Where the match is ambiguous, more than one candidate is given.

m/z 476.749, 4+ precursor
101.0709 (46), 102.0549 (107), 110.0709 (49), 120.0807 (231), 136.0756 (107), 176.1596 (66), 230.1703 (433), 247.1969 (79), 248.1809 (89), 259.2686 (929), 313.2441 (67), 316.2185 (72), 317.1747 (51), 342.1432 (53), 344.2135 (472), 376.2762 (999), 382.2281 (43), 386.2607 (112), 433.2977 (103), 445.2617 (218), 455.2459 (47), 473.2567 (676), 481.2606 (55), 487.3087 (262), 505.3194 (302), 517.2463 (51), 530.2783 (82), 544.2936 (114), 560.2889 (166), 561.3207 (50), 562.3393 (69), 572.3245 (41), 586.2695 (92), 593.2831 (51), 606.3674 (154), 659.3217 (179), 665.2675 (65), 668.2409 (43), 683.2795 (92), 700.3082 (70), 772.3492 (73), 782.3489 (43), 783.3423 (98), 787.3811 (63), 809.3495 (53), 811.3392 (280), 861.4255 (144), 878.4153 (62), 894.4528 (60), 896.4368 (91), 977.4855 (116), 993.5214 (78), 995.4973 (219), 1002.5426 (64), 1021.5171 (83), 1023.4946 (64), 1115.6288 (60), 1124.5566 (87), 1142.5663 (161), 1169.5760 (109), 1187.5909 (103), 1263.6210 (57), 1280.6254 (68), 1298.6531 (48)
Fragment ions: y1 (376.28), y2 (505.32), y3 (606.37), b1 (344.21), b2 (473.26), b3 (544.29), b4 (683.28), b5 (811.34), b7 (1023.49), y2-H2O (487.31), b2-H2O (455.25), b4-H2O (665.27), a1 (316.22), a2 (445.26), a5 (783.34), a7 (995.50), Q immonium (101.07), E immonium (102.05), F immonium (120.08), tag ion (230.17)
Assignment: (tmt)-NEADQLVFQTEK(tmt) + an aluminium ion in place of three protons (+23.958 Da) (site open) - 0.90
Protein match: Chaperone protein DnaK (dnaK, P17820)
Location: 507-518
Taxon: Bacillus subtilis

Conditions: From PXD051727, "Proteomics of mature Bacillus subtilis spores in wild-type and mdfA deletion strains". Organism: Bacillus subtilis PY79. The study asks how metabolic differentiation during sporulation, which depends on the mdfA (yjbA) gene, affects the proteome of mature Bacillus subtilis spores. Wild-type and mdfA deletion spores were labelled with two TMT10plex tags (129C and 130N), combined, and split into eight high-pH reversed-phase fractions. Protease for the digest: trypsin. Analysis was carried out on Orbitrap Fusion.